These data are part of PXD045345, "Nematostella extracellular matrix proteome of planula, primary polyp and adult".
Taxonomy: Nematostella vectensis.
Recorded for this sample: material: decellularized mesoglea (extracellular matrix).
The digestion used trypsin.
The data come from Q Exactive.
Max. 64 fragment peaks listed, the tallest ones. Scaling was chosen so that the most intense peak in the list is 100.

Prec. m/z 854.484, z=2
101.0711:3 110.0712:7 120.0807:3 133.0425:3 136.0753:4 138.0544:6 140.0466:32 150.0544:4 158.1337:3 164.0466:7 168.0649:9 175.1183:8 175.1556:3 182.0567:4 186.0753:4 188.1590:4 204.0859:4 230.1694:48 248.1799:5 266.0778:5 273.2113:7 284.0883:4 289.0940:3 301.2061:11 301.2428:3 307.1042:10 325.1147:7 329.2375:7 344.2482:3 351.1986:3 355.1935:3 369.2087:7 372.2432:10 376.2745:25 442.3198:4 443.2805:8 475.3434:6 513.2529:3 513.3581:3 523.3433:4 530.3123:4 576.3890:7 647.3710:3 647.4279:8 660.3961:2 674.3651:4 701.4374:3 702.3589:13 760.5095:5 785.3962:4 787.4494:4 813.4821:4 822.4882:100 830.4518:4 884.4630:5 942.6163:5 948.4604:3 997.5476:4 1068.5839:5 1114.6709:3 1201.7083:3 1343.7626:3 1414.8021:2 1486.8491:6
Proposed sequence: [TMT6plex]-AAASGDM[Oxidation]VLATVK[TMT6plex]
Certainty: good
Lower-ranked matches: none
Modifications: a TMT 6/10/11-plex tag on the N-terminus, oxidation on M7 and a TMT 6/10/11-plex tag on K13
Chemical formula: C68[13C]8H132N16[15N]2O23S
Calculated mass: 1706.9643 Da
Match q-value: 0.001
From protein: Large ribosomal subunit protein uL14 (NEMVEDRAFT_v1g94285, A7RUW3)
Protein positions: 50-62
Taxon: Nematostella vectensis
Labelled peaks: 230.1694 intact tag, 273.2113 a1, 301.2061 b1, 344.2482 a2, 372.2432 b2, 376.2745 y1, 443.2805 b3, 475.3434 y2, 530.3123 b4, 576.3890 y3, 647.4279 y4, 674.3651 a6, 702.3589 b6, 760.5095 y5, 785.3962 b7-CH4SO, 822.4882 parent-CH4SO++, 884.4630 b8-CH4SO, 942.6163 y7-CH4SO, 948.4604 b8, 997.5476 b9-CH4SO, 1068.5839 b10-CH4SO, 1343.7626 y12-CH4SO